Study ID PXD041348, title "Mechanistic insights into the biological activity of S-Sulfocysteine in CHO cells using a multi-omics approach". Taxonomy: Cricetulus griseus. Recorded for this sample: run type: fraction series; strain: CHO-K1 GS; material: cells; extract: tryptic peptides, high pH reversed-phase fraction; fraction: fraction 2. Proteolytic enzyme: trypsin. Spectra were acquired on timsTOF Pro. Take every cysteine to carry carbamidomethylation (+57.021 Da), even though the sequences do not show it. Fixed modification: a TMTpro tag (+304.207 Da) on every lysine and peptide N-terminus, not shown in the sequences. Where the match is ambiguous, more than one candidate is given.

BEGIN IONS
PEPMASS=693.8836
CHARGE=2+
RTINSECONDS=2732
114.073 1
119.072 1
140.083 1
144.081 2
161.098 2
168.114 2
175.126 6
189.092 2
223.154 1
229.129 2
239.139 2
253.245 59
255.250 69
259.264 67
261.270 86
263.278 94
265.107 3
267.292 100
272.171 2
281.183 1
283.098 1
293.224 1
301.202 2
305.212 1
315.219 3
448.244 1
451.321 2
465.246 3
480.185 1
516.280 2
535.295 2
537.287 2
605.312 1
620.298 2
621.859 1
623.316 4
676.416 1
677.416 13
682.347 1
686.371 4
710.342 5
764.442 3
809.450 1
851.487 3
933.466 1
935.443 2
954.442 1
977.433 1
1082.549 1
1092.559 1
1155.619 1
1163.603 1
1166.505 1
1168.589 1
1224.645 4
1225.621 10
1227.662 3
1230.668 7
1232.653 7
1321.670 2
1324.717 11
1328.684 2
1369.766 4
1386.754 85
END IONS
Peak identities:
451.321 → y1 +K
677.416 → y3 +PE
764.442 → y4 +S
851.487 → y5 +S
465.246 → b1 +C
623.316 → b3 +AS
710.342 → b4 +S
1386.754 → precursor
Top candidate: CASSPEK (confidence 0.70)